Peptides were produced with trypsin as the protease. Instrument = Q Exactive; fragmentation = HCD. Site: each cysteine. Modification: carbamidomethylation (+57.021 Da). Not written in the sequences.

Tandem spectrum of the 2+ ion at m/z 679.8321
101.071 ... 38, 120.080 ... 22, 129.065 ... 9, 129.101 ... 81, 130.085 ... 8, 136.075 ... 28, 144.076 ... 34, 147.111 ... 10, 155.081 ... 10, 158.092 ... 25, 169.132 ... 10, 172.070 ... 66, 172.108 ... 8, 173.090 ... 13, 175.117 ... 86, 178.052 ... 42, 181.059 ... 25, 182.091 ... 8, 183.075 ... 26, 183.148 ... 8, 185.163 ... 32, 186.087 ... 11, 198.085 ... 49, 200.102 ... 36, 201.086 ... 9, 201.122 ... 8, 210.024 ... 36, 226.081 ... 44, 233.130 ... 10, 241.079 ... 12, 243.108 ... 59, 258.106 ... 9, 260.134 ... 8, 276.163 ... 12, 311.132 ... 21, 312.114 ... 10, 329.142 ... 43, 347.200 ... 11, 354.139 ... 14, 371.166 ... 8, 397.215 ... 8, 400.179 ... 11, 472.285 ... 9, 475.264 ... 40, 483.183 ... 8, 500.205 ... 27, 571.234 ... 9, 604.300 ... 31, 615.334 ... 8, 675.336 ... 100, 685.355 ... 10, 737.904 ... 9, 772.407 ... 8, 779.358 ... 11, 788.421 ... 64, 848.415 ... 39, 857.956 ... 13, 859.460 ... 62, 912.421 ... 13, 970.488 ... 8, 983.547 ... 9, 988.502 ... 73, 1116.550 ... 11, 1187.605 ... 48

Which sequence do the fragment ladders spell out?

The precursor has m/z 679.8321 and charge 2+, which gives a neutral mass of 1357.650 Da.

y-ion ladder, read starting at the C-terminus, from H2O plus a proton (19.018):
y1 175.117: +156.099 = R
y2 276.163: +101.046 = T
y3 347.200: +71.037 = A
y4 475.264: +128.064 = Q
y5 604.300: +129.036 = E
y6 675.336: +71.036 = A
y7 788.421: +113.085 = L/I
y8 859.460: +71.039 = A
y9 988.502: +129.042 = E
y10 1116.550: +128.048 = Q
y11 1187.605: +71.055 = A
What is left from the last y ion to MH+: 171.05 = a gap, perhaps G + N

b fragments, read from the N-terminus, starting with one proton (1.007):
b? 172.070: +171.063 = a gap, perhaps G + N
b? 243.108: +71.038 = A
b? 371.166: +128.058 = Q
b? 500.205: +129.039 = E
b? 571.234: +71.029 = A

Sequence with mass gaps: <171.063>AQEALAEQATR. L stands for leucine or isoleucine, which have the same mass.

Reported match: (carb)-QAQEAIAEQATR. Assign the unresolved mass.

- (carb)-Q: calculated 171.064, observed 171.063
Total: 1357.659 Da calculated, 1357.650 Da from the precursor.

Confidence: 90%
Peak annotations:
m/z 101.071: imm Q
m/z 144.076: a1
m/z 155.081: internal-AT-H2O
m/z 158.092: y1-NH3
m/z 172.070: b1
m/z 172.108: internal-AQ-CO
m/z 173.090: internal-AT
m/z 175.117: y1
m/z 183.075: internal-EA-H2O
m/z 200.102: internal-AQ
m/z 201.086: internal-EA
m/z 226.081: b2-NH3
m/z 243.108: b2
m/z 258.106: internal-QE
m/z 276.163: y2
m/z 311.132: internal-AQE-H2O
m/z 329.142: internal-AQE
m/z 347.200: y3
m/z 354.139: b3-NH3
m/z 371.166: b3
m/z 400.179: internal-AQEA
m/z 475.264: y4
m/z 483.183: b4-NH3
m/z 500.205: b4
m/z 571.234: b5
m/z 604.300: y5
m/z 675.336: y6
m/z 788.421: y7
m/z 859.460: y8
m/z 970.488: y9-H2O
m/z 988.502: y9
m/z 1116.550: y10
m/z 1187.605: y11